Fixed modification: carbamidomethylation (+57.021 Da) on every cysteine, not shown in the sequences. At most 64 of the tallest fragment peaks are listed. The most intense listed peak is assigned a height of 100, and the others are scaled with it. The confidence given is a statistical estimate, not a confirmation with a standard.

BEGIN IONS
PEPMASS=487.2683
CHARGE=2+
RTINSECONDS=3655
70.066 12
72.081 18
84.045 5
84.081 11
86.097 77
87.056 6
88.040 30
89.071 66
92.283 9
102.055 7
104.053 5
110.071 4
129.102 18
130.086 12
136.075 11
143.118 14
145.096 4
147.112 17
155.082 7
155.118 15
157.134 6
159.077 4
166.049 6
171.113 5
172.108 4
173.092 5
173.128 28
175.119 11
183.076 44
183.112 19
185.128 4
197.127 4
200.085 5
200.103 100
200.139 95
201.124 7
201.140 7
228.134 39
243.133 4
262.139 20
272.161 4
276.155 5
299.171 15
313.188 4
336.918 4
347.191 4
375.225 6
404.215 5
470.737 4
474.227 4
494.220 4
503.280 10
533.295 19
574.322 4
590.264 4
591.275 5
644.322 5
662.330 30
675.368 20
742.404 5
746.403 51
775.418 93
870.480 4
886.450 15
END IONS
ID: NLATAVGAEK - 99%
Error: -2.0 ppm; Intensity explained: 39%; Cleavages seen: 8 of 9; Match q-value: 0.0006; Measured neutral mass: 972.522 Da
Explained peaks: 147.11 (y1), 276.16 (y2), 347.19 (y3), 404.22 (y4), 503.28 (y5), 574.32 (y6), 675.37 (y7), 746.40 (y8), 228.13 (b2), 299.17 (b3), 129.10 (y1-18), 130.09 (y1-17), 87.06 (a1), 200.14 (a2), 272.16 (internal TAV), 72.08 (imm(V)), 84.05 (imm(E-18)), 84.08 (imm(K-17)), 86.10 (imm(L/I)), 102.06 (imm(E))

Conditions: Recorded for this sample: organism: Thalassiosira pseudonana; strain: CCMP1335; material: whole cells; treatment: zinc added (no cobalt); time: log phase; medium: EDTA-buffered trace metal seawater medium. Protease used: trypsin. The instrument in this experiment was Q Exactive.